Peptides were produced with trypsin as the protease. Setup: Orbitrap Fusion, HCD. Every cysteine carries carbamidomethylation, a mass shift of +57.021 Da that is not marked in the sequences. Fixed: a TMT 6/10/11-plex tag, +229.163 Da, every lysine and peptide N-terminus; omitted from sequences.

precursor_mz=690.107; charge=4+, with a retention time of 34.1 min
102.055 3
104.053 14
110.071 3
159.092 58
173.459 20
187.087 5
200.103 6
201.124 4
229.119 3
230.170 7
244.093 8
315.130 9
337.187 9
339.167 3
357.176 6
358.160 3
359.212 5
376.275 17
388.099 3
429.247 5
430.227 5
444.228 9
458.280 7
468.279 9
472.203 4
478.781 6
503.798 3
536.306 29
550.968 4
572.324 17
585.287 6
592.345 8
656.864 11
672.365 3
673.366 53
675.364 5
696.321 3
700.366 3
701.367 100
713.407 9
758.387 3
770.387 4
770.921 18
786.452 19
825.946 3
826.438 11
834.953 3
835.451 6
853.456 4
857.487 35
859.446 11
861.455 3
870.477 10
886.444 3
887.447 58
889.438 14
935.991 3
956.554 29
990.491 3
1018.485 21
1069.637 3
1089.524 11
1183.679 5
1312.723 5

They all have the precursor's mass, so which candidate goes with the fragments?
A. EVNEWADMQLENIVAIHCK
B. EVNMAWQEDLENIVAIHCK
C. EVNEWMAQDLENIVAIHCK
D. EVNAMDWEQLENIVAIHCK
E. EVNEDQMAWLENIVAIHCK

C fits best.

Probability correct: 0.99
Fragment ions: {"701.37": "b4", "887.45": "b5", "159.09": "imm. W", "673.37": "y3", "857.49": "y5", "956.55": "y6", "536.31": "y2", "1018.49": "b6", "786.45": "y4", "770.92": "y11²⁺", "572.32": "b3", "376.28": "y1", "104.05": "imm. M", "826.44": "y12-NH3²⁺", "859.45": "a5", "656.86": "y9²⁺", "1089.52": "b7", "870.48": "y13²⁺", "337.19": "y3²⁺", "315.13": "internal AQD", "713.41": "y10²⁺", "244.09": "internal NE", "592.35": "y8²⁺", "230.17": "cleaved tag", "458.28": "b2", "478.78": "y6²⁺", "357.18": "internal QDL", "200.10": "internal AQ", "835.45": "y12²⁺ isotope", "359.21": "b1", "429.25": "y5²⁺", "1183.68": "y8", "1312.72": "y9", "472.20": "internal DLEN", "201.12": "internal DL-CO", "825.95": "y12-H2O²⁺", "834.95": "y12²⁺", "935.99": "y14²⁺", "110.07": "imm. H", "102.06": "imm. E", "1069.64": "y7", "229.12": "internal DL", "990.49": "a6", "358.16": "internal DLE"}